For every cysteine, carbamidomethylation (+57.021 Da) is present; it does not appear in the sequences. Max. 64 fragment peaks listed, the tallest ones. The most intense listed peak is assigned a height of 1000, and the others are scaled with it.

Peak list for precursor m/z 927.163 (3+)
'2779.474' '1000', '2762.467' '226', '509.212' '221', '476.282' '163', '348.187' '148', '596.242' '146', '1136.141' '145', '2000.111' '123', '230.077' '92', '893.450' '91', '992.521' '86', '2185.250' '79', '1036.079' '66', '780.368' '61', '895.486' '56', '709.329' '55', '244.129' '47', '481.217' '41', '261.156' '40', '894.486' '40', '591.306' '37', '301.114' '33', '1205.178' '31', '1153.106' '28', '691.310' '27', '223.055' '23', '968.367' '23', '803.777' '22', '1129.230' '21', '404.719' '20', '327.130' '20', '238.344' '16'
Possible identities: {"DGGAAHSLALVPLRSPYGVVEVDKSNK": "90%"}
Mods: none
Molecular formula: C122H199N35O39
Theoretical neutral mass: 2778.4664 Da
Share of listed intensity explained: 82%
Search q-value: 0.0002
Observed mass: 2778.467 Da
Residues the ladder does not order: D1-G3, A5-H6, P12-V22, N26-K27
Explained peaks:
ion	m/z
b3	230.08
y2-NH3	244.13
y2	261.16
b4	301.11
y3	348.19
y4	476.28
a6	481.22
b6	509.21
y5	591.31
b7	596.24
b8-H2O	691.31
b8	709.33
b9	780.37
b10	893.45
y16 2+	894.49
b11	992.52
y19 2+	1036.08
y21 2+	1136.14
y18	2000.11
p	2779.47

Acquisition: Sample origin: Nitrososphaera viennensis EN76. Biomass filtered, bead-beating lysis, TRIzol protein extraction, methanol/acetone wash, in-solution Lys-C/trypsin digestion, desalting; 0.5 µg peptides on EASY-Spray C18, label-free DDA HCD on Q Exactive Plus. Conditions of this sample: strain: EN76; material: cells; treatment: copper limitation (TETA chelator); time: 13 days; extract: TRIzol protein extract. Peptides were generated by digestion with trypsin. Source instrument: Q Exactive Plus. The peak lists were processed by MaxQuant, which moves fragments of known charge to their 1+ m/z.